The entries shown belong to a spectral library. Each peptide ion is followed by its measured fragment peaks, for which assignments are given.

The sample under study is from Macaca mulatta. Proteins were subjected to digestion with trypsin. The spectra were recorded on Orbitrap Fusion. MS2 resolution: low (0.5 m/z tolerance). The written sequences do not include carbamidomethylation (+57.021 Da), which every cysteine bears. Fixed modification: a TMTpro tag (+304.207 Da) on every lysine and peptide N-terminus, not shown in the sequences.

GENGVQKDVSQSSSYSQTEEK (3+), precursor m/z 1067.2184
451.31 8 y1
491.22 8 b2
580.38 11 y2
606.25 92
607.28 16
709.38 8 y3
719.35 26 b8++
719.87 17
768.90 15 b9++
769.34 8
810.36 14 y4
812.39 6 b10++
876.44 6 b11++
920.40 5 y5-H2O
938.51 5 y5
1025.50 19 y6
1056.04 8
1089.34 6
1132.05 5 b16++
1188.48 7 y7
1189.52 6 y7 isotope
1196.59 5
1196.95 5
1275.59 10 y8
1289.16 8 y18-H2O++
1289.61 15
1290.11 8
1298.14 61
1298.64 100 y18++
1299.15 29
1299.62 14
1300.03 6
1303.05 5
1311.08 9 b19++
1311.63 8
1355.58 7
1356.09 12
1356.67 5
1362.64 8 y9
1375.63 13 b20++
1376.19 9
1376.61 6
1449.66 10 y10
1450.67 8 y10 isotope
1512.17 6
1513.71 5
1514.21 10
1514.73 11
1515.23 6
1520.20 12
1520.69 19
1521.14 10
1521.68 9
1522.21 7
1522.69 38
1523.23 52
1523.72 39
1524.25 6
1536.79 5
1537.78 5
1664.70 17 y12
1665.67 7 y12 isotope
1763.78 8 y13
1764.80 11 y13 isotope
ID confidence: 99%

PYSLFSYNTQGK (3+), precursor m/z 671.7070
360.20 7
369.22 3 y4++
417.30 8
417.74 5
418.36 3
451.32 14 y1
491.27 5
498.74 4
499.28 4
500.20 4
507.30 5
508.34 67 y2
509.31 9 y2 isotope
542.24 4
542.74 7
572.83 13 b7-H2O++
573.31 7
594.23 4
619.32 4 y3-NH3
635.62 17
635.98 70
636.44 100 y3
637.49 5 y3 isotope
638.80 5 b8++
651.17 27
652.33 3
654.48 4
658.38 4
659.67 16
660.02 44
660.44 29
661.01 3
665.56 10
680.30 12 b9-H2O++
680.81 7
688.82 4
689.36 41 b9++
689.83 23
690.32 4
721.30 3
737.38 6
744.38 19 b10-H2O++
744.82 19
745.39 9
753.38 12 b10++
753.86 9
765.35 9 b4
766.43 3 b4 isotope
772.89 3 b11-H2O++
773.31 3
781.87 16 b11++
782.44 10
833.41 6 y5-H2O
834.46 5
851.47 5 y5
912.50 14 b5
913.49 7 b5 isotope
981.50 5 b6-H2O
999.53 11 b6
1000.59 3 b6 isotope
1162.61 12 b7
1163.62 5 b7 isotope
1276.66 8 b8
1277.62 4 b8 isotope
ID confidence: 99%

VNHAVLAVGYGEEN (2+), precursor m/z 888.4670
451.36 7
469.73 10
505.26 20 b7++
505.75 6
518.25 5 b2
536.14 7
554.81 7 b8++
583.30 28 b9++
583.82 6
611.21 8 y5
615.30 4
639.31 9
639.92 5
650.79 8
651.28 11 y6-NH3
655.29 6 b3
664.86 7 b10++
668.23 55 y6
669.15 9 y6 isotope
693.40 9 b11++
717.40 6
726.41 15 b4
749.38 5
757.86 21 b12++
758.28 8
767.27 33 y7
768.24 4 y7 isotope
821.88 4
822.38 45 b13++
822.87 17
824.62 5
825.46 37 b5
826.49 5 b5 isotope
838.24 29 y8
839.35 6 y8 isotope
861.96 10
862.40 12
862.74 7
870.31 4
872.54 6
879.36 7
879.93 23
880.40 5
938.53 33 b6
939.40 7 b6 isotope
939.82 5
951.36 15 y9
952.50 7 y9 isotope
975.44 5
975.76 5
992.51 6 b7-NH3
993.51 5
999.43 5
1009.05 5
1009.56 38 b7
1010.59 11 b7 isotope
1075.56 5
1091.46 5
1107.60 6
1108.64 100 b8
1109.64 22 b8 isotope
1165.70 11 b9
1328.71 10 b10
1620.70 5
ID confidence: 99%